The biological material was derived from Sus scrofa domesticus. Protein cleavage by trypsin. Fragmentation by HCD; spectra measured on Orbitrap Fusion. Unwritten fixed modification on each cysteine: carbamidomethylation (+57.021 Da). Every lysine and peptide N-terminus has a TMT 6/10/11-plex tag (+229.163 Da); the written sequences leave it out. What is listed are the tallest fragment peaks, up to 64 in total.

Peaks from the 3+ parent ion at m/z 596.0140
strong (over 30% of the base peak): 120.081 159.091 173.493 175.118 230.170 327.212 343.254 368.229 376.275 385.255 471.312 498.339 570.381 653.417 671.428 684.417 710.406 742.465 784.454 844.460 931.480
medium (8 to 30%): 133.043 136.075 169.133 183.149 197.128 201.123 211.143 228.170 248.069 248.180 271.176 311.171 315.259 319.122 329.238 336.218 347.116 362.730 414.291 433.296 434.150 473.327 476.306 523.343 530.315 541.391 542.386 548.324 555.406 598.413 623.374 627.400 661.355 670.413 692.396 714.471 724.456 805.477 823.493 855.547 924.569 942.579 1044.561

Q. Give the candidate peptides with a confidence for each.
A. LAGVTALSCWLPLR
Est. probability: 99%

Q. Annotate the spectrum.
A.
| m/z | ion |
|---|---|
| 742.465 | b6 |
| 385.255 | y3 |
| 671.428 | b5 |
| 471.312 | b3 |
| 931.480 | y7 |
| 570.381 | b4 |
| 653.417 | b5-H2O |
| 230.170 | cleaved tag |
| 159.091 | imm(W) |
| 175.118 | y1 |
| 498.339 | y4 |
| 684.417 | y5 |
| 368.229 | y3-NH3 |
| 343.254 | b1 |
| 724.456 | b6-H2O |
| 183.149 | int LP-CO |
| 414.291 | b2 |
| 248.069 | int SC |
| 542.386 | a4 |
| 211.143 | int LP |
| 855.547 | b7 |
| 133.043 | imm(C(cam)) |
| 942.579 | b8 |
| 434.150 | int SCW |
| 271.176 | y2-NH3 |
| 347.116 | int CW |
| 319.122 | int CW-CO |
| 924.569 | b8-H2O |
| 1044.561 | y8 |
| 315.259 | a1 |
| 714.471 | a6 |
| 201.123 | int VT |

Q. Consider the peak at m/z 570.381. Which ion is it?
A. The peak at m/z 570.381 is assigned to b4, which represents the first 4 residues (LAGV), charge 1+.

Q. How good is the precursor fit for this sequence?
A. We calculate m/z 596.0131, so the error is +1.5 ppm.

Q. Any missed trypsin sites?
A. No missed sites.

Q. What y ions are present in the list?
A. y1, y3, y4, y5, y7 and y8.